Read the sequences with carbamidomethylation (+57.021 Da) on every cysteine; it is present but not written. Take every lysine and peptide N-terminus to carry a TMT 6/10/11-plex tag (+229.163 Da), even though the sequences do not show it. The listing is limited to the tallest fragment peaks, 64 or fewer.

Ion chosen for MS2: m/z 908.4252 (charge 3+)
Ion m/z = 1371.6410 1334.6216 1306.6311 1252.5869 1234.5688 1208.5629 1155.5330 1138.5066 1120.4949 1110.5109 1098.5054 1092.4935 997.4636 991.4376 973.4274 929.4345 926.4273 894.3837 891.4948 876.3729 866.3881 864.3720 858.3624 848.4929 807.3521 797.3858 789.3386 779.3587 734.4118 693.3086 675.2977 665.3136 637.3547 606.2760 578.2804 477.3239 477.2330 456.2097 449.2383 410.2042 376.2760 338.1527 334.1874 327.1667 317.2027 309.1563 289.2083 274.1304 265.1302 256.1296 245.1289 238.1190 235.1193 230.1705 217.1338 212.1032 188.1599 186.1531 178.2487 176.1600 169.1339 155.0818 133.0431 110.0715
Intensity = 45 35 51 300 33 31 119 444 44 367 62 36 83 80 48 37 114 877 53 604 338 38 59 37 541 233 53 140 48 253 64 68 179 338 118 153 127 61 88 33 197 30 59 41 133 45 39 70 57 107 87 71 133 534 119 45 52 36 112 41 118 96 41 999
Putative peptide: SCESNSPFPVHPGTAECCTK
How sure: confident
PTMs: only the fixed ones
Calculated monoisotopic mass: 2722.2555 Da
Precursor error: -0.6 ppm
Matched intensity: 89%
Cleavages seen: 18 of 19
Protein's organism: Homo sapiens
Neutral mass: 2722.254 Da
Residues whose order the peaks leave open: P9-V10
Ion assignments: 376.2760 (y1); 477.3239 (y2); 637.3547 (y3); 797.3858 (y4); 926.4273 (y5); 997.4636 (y6); 1098.5054 (y7); 1155.5330 (y8); 1252.5869 (y9); 317.2027 (b1); 477.2330 (b2); 606.2760 (b3); 693.3086 (b4); 807.3521 (b5); 894.3837 (b6); 991.4376 (b7); 1138.5066 (b8); 1334.6216 (b10); 1234.5688 (y9-H2O); 1371.6410 (y10-H2O); 675.2977 (b4-H2O); 789.3386 (b5-H2O); 876.3729 (b6-H2O); 973.4274 (b7-H2O); 1120.4949 (b8-H2O); 289.2083 (a1); 449.2383 (a2); 665.3136 (a4); 779.3587 (a5); 866.3881 (a6); 1110.5109 (a8); 1306.6311 (a10); 155.0818 (internal PG); 217.1338 (internal PF-CO); 235.1193 (internal HP); 238.1190 (internal PGT-H2O); 245.1289 (internal PF); 256.1296 (internal PGT); 327.1667 (internal PGTA); 334.1874 (internal PVH); 456.2097 (internal PGTAE); 110.0715 (imm H); 133.0431 (imm C(cam)); 230.1705 (whole tag)

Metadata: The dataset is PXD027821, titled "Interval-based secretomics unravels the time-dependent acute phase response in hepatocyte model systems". Biological source: Homo sapiens. The study measures time-resolved protein secretion of the hepatocyte cell lines HepG2 and HepaRG after acute-phase stimulation with IL1b or IL6, using short serum-free collection windows over several days. It also tests ADAM and matrix metalloprotease inhibitors, such as TAPI-0, for their effect on cell surface shedding. Samples were multiplexed with TMT labels. Sample details: material: secretome (cell culture supernatant). The peptides result from digestion with trypsin. Measurements were performed with Q Exactive as the instrument.